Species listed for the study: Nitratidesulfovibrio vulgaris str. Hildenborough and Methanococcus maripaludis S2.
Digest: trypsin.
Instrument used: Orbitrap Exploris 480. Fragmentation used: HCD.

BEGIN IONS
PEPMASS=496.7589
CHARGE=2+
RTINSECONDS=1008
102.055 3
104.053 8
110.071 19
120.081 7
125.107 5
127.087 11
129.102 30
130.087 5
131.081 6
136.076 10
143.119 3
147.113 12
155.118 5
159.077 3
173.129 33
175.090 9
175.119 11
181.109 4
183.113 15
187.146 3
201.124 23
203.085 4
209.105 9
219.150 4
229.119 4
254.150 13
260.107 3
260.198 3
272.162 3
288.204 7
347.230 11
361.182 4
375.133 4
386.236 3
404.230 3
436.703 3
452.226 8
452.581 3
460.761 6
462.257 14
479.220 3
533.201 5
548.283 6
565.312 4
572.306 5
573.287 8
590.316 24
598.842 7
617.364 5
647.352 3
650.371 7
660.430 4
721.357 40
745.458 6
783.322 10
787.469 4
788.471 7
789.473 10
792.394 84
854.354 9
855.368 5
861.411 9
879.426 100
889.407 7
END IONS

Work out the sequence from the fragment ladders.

The precursor appears at m/z 496.7589 with charge 2+; its neutral mass is 991.503 Da.

For the y series, read from the C-terminus and start from water plus a proton (19.018):
y1 147.113: +128.095 = K
y2 260.198: +113.085 = L/I
y3 347.230: +87.032 = S
y4 462.257: +115.027 = D
y5 590.316: +128.059 = Q
y6 721.357: +131.041 = M
y7 792.394: +71.037 = A
y8 879.426: +87.032 = S
Difference between MH+ and the last y ion: 113.08 = L/I

b ions in order from the N-terminus, measured from a proton (1.007):
b2 201.124: +200.117 = a gap that may be L/I + S, or T + V (this step gives no order)
b3 272.162: +71.038 = A

LSAMQDSLK is the matched peptide, and its calculated mass is 991.501 Da. The ladders do not distinguish L from I.

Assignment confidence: 99%
Marked peaks:
104.05  immonium M
129.10  y1-H2O
130.09  y1-NH3
131.08  int(SA-CO)
147.11  y1
159.08  int(SA)
173.13  a2
175.09  int(AM-CO)
183.11  b2-H2O
201.12  b2
203.09  int(AM)
254.15  b3-H2O
260.11  int(MQ)
260.20  y2
272.16  b3
347.23  y3
361.18  y6²⁺
375.13  int(MQD)
462.26  y4
572.31  y5-H2O
573.29  y5-NH3
590.32  y5
721.36  y6
792.39  y7
861.41  y8-H2O
879.43  y8